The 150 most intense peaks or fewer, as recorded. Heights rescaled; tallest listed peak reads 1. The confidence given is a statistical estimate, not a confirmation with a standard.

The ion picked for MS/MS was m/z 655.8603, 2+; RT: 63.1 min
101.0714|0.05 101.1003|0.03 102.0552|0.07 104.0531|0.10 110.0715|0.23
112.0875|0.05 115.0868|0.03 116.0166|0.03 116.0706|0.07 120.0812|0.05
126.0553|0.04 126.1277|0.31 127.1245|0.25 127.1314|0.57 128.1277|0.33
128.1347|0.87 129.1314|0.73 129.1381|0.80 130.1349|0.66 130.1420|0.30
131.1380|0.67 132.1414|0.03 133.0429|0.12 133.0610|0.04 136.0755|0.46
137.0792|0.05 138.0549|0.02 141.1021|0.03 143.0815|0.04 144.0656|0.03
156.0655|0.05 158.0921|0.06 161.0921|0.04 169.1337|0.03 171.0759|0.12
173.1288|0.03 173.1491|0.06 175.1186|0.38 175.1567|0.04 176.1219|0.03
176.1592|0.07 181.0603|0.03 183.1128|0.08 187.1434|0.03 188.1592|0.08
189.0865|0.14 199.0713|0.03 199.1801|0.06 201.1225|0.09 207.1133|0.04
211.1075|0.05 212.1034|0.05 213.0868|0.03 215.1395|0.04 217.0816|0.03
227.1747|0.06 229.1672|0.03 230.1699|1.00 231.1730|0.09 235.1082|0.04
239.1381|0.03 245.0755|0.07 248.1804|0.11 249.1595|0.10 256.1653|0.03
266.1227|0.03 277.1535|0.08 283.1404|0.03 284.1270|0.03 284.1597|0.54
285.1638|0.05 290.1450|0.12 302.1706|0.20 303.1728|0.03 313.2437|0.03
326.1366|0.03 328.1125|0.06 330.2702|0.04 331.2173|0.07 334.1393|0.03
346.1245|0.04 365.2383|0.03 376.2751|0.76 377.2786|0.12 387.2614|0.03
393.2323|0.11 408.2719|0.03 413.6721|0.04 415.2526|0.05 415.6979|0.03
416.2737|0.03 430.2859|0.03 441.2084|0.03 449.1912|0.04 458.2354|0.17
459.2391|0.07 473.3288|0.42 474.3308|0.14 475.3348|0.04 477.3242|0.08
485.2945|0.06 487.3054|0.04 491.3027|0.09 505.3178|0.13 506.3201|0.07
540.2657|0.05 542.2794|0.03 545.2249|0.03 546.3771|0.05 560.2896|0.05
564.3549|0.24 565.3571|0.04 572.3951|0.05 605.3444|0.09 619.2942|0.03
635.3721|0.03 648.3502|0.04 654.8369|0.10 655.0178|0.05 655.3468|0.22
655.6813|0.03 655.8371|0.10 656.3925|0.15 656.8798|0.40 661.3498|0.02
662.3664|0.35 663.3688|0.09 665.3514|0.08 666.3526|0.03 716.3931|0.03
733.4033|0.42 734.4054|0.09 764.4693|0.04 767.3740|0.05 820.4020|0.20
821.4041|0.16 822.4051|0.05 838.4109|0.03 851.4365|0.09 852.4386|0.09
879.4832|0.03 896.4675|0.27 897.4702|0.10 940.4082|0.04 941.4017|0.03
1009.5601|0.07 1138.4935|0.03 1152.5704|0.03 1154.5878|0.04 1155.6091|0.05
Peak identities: {"376.2751": "y1 +K(tmt)", "491.3027": "y2 +D", "605.3444": "y3 +N", "662.3664": "y4 +G", "733.4033": "y5 +A", "896.4675": "y6 +Y", "189.0865": "b2 +ST", "302.1706": "b3 +I", "415.2526": "b4 +L", "171.0759": "b2-H2O", "284.1597": "b3-H2O", "161.0921": "a2", "387.2614": "a4", "136.0755": "Imm-Y", "230.1699": "intact tag", "126.1277": "tag reporter", "127.1245": "tag reporter", "127.1314": "tag reporter", "128.1277": "tag reporter", "128.1347": "tag reporter", "129.1314": "tag reporter", "129.1381": "tag reporter", "130.1349": "tag reporter", "130.1420": "tag reporter", "131.1380": "tag reporter", "132.1414": "tag reporter 13C", "137.0792": "Imm-Y 13C", "231.1730": "intact tag 13C", "285.1638": "b3-H2O 13C", "303.1728": "b3 13C", "377.2786": "y1 13C", "663.3688": "y4 13C", "734.4054": "y5 13C", "897.4702": "y6 13C"}
Likeliest peptide: STILYAGNDK(tmt) (confident)
Mods: a TMT 6/10/11-plex tag on K10; Formula: C55[13C]4H96N13[15N]O19; Mass error: -1.5 ppm; Intensity explained: 58%; Measured neutral mass: 1309.706 Da

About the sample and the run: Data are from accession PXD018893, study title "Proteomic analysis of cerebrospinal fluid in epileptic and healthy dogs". The sample originates from Canis lupus familiaris. The enzyme used for digestion was trypsin. Run on Q Exactive Plus.